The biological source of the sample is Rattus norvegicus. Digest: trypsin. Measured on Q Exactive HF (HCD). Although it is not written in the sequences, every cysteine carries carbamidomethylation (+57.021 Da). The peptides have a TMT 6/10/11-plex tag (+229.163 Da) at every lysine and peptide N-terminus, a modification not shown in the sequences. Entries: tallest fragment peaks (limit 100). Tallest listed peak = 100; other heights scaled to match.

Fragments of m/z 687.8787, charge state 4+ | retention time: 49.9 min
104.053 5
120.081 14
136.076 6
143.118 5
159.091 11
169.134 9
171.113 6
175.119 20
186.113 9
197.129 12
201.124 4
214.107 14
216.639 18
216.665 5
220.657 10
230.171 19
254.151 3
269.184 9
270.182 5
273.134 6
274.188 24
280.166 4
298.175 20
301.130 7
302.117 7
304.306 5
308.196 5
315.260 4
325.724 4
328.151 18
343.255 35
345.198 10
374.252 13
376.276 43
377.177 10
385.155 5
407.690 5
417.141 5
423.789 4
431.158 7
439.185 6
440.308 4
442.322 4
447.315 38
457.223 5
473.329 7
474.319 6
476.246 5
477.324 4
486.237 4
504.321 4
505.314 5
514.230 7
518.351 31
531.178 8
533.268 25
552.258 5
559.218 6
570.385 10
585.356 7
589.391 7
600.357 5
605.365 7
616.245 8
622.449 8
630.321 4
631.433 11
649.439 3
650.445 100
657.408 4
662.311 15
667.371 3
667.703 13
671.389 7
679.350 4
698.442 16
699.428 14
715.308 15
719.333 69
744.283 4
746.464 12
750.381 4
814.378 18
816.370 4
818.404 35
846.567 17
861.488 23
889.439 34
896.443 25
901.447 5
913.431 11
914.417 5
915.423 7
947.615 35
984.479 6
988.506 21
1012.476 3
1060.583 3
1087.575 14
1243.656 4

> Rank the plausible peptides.
LPPLPVTPGM(ox)EGAGVVVAVGEGVSDR
How sure: 99%

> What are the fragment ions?
175.119 = y1 +R, 377.177 = y3 +SD, 476.246 = y4 +V, 533.268 = y5 +G, 662.311 = y6 +E, 719.333 = y7 +G, 818.404 = y8 +V, 889.439 = y9 +A, 988.506 = y10 +V, 1087.575 = y11 +V, 1243.656 = y13 +GV, 901.447 = y19++, 343.255 = b1 +L, 440.308 = b2 +P, 650.445 = b4 +PL, 846.567 = b6 +PV, 947.615 = b7 +T, 315.260 = a1, 622.449 = a4, 270.182 = VVA internal, 280.166 = PVT-H2O internal, 298.175 = PVT internal, 302.117 = PGM(ox) internal, 308.196 = PPL internal, 431.158 = PGM(ox)E internal, 504.321 = PPLPV internal, 559.218 = PGM(ox)EGA internal, 605.365 = PPLPVT internal, 104.053 = Imm-M, 230.171 = whole tag

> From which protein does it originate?
Synaptic vesicle membrane protein VAT-1 homolog (Vat1, Q3MIE4), residues 114 to 139.

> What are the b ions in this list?
b1, b2, b4, b6 and b7.

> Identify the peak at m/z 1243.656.
At m/z 1243.656: y13, corresponding to the last 13 residues (GVVVAVGEGVSDR), charge 1+.